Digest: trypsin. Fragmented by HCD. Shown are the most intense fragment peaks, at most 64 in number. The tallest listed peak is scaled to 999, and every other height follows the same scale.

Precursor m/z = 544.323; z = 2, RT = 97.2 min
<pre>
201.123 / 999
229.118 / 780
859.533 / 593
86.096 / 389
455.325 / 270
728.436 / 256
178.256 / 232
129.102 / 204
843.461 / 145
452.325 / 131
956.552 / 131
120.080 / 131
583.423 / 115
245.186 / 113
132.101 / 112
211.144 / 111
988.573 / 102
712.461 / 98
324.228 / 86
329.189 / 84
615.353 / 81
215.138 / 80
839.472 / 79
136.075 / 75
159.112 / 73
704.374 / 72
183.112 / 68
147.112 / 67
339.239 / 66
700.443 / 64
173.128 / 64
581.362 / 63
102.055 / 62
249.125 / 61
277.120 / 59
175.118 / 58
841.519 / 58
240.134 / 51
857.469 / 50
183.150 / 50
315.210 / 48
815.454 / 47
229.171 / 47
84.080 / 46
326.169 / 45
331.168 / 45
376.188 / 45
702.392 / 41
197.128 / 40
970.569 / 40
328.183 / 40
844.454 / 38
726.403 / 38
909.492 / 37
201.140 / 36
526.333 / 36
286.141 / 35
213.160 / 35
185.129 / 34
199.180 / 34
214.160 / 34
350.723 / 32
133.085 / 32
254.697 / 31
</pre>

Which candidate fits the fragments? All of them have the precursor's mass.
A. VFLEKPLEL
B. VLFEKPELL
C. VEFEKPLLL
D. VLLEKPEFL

Candidate C, VEFEKPLLL.

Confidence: almost certain, 99%
Ion assignments:
imm. K-17 84.080
imm. L/I 86.096
imm. E 102.055
imm. F 120.080
y_1 132.101
int. PL-28 183.150
a_2 201.123
int. PL 211.144
b_2 229.118
y_2 245.186
int. EF-28 249.125
int. EF 277.120
int. PLL 324.228
int. KPL 339.239
b_3 376.188
int. KPLL 452.325
y_4 455.325
y_5 583.423
y_6 712.461
y_7-18 841.519
b_7 843.461
y_7 859.533
b_8 956.552
y_8-18 970.569
y_8 988.573